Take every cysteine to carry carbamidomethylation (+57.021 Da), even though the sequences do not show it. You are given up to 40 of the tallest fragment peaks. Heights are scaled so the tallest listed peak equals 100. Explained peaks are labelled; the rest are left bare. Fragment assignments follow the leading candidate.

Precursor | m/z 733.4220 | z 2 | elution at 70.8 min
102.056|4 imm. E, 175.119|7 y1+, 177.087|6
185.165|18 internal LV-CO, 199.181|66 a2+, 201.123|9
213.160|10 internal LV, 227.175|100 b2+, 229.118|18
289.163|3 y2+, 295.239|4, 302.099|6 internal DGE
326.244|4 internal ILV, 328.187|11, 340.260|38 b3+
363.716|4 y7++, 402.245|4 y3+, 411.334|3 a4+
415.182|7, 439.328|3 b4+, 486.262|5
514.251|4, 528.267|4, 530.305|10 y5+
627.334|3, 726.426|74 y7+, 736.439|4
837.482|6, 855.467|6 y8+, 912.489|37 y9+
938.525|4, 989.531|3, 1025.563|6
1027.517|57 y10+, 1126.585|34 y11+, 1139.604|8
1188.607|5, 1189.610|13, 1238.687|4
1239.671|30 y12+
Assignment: IILVDGEPVGAINR
Certainty: 99%
Mods: none | Elemental formula: C65H112N18O20 | Monoisotopic mass: 1464.8300 Da | Precursor mass error: -0.4 ppm | Intensity explained: 81% | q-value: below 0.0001 | Protein: Glutathione synthetase (gshB, A1B932) | Position in protein: 211-224 | Precursor neutral mass: 1464.829 Da | Residues whose order the peaks leave open: P8-V9, G10-A11
Further peaks fit a co-eluting peptide: VEVNSTTYTALLR/2 at m/z 733.90, with b2+ 229.12, b3+ 328.19, y6+ 736.44, y7+ 837.48, y8+ 938.53, y9+ 1025.56, y10+ 1139.60

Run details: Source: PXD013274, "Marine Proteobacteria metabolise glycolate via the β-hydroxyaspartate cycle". Derived from Paracoccus denitrificans PD1222. Recorded for this sample: strain: PD1222; material: cells; time: mid-exponential phase; extract: SDS lysate, tryptic peptides (SP3). Cleavage enzyme: trypsin. Acquired on Q Exactive.